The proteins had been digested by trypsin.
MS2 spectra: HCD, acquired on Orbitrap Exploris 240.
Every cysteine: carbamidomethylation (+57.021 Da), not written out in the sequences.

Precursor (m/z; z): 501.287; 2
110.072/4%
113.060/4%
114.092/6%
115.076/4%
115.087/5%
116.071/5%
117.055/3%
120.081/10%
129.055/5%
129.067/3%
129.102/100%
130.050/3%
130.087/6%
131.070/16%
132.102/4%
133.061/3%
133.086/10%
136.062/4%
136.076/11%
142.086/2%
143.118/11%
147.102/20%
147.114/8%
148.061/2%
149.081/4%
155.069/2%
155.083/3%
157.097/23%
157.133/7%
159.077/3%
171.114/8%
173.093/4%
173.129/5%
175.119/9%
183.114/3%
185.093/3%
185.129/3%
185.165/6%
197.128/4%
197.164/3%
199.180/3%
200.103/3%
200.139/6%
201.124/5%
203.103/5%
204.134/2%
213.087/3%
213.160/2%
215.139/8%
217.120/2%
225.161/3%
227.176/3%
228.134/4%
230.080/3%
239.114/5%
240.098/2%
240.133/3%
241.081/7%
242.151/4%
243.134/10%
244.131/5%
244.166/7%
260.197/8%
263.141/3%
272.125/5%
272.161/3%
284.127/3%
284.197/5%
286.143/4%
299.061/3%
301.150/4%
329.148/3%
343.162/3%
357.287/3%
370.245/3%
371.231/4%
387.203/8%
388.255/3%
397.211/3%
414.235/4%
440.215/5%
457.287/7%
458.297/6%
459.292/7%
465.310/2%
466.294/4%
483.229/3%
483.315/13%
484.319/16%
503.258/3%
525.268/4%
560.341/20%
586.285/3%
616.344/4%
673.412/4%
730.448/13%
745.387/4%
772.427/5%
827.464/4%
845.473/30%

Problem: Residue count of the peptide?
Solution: The peptide has 10 residues.

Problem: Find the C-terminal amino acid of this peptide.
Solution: Lysine, i.e. K.

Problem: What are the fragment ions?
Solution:
129.102	a2
845.473	y8
157.097	b2
560.341	y5
730.448	y7
147.114	y1
260.197	y2
459.292	y4
130.087	y1-17
272.125	b3
244.131	a3
371.231	y3-17
286.143	DGL internal
414.235	y8-18^2+
525.268	b6-18
301.150	a4
827.464	y8-18
388.255	y3
329.148	b4
272.161	y5-17^2+
370.245	y3-18

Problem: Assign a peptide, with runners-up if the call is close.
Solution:
* GVDGLTAQLK (prob. 99%)

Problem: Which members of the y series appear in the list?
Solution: y1, y2, y3, y4, y5, y7 and y8.

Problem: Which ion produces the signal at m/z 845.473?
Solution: m/z 845.473 corresponds to y8, i.e. the last 8 residues (DGLTAQLK), charge 1+.

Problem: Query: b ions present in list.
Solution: b2, b3 and b4.